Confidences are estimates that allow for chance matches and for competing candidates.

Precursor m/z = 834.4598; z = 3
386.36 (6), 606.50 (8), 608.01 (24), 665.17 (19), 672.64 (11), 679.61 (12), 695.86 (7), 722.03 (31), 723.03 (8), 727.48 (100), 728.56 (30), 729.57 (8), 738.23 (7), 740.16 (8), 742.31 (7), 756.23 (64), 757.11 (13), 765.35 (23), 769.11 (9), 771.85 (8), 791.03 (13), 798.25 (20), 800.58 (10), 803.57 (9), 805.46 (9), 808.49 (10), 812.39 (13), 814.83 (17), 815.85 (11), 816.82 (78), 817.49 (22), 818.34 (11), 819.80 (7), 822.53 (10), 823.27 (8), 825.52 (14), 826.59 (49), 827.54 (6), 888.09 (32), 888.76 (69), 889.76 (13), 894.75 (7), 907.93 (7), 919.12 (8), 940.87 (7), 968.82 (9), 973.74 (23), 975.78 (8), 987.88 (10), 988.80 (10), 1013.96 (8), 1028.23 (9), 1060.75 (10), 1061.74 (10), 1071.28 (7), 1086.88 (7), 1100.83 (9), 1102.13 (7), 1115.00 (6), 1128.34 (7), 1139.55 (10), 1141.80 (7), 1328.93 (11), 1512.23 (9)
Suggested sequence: VPLPIDPGVVLLDLSFVPDEPNR (90%)
Mods: none | Chemical formula: C116H185N27O34 | Matched intensity: 47% | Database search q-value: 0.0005 | Order not shown by the fragments: V1-V9, L12-D13, P18-E20, P21-R23
Assignments: 386.36: y3, 727.48: y6, 826.59: y7, 973.74: y8, 1060.75: y9, 888.76: b9, 987.88: b10, 1100.83: b11, 1328.93: b13, 665.17: b13^2+, 765.35: b15^2+, 888.09: b17^2+, 808.49: y7-H2O, 756.23: b15-H2O^2+, 728.56: y6 13C, 827.54: y7 13C, 889.76: b9 13C

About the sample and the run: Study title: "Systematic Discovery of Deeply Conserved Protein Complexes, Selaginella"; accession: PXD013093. The sample derives from Selaginella moellendorffii. The sample: run type: fraction series; material: green tissue; extract: native protein extract, size exclusion chromatography; fraction: SEC fraction 06. Enzymatic digestion was performed using trypsin. What were the spectra measured on? Orbitrap Fusion Lumos. MS2 resolution: low (0.5 m/z tolerance).